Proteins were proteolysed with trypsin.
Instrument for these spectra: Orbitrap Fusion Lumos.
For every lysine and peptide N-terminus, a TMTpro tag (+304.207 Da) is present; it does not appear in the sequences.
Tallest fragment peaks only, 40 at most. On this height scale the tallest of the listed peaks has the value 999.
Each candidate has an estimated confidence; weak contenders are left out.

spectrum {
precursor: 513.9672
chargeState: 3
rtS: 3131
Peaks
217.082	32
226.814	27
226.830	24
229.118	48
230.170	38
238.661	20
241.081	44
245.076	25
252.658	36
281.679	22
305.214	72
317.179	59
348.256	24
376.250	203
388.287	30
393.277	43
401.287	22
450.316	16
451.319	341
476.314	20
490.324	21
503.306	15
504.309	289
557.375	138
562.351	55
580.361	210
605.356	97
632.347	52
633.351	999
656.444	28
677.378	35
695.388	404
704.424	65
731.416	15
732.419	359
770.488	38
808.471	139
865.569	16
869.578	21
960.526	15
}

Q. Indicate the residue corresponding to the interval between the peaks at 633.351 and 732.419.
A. The gap comes to 99.068. The residue that fits is valine (V), residue mass 99.068.

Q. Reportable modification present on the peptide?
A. Negative.

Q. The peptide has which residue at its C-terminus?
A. K = lysine.

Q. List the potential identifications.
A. AQEVIDEK - confident, 99%

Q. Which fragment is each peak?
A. 217.082 (internal DE-CO) | 229.118 (internal EV) | 245.076 (internal DE) | 281.679 (y2-H2O²⁺) | 305.214 (whole tag) | 348.256 (a1) | 376.250 (b1) | 451.319 (y1) | 476.314 (a2) | 504.309 (b2) | 562.351 (y2-H2O) | 580.361 (y2) | 605.356 (a3) | 633.351 (b3) | 677.378 (y3-H2O) | 695.388 (y3) | 704.424 (a4) | 732.419 (b4) | 808.471 (y4) | 960.526 (b6)

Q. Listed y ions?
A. y1, y2, y3 and y4.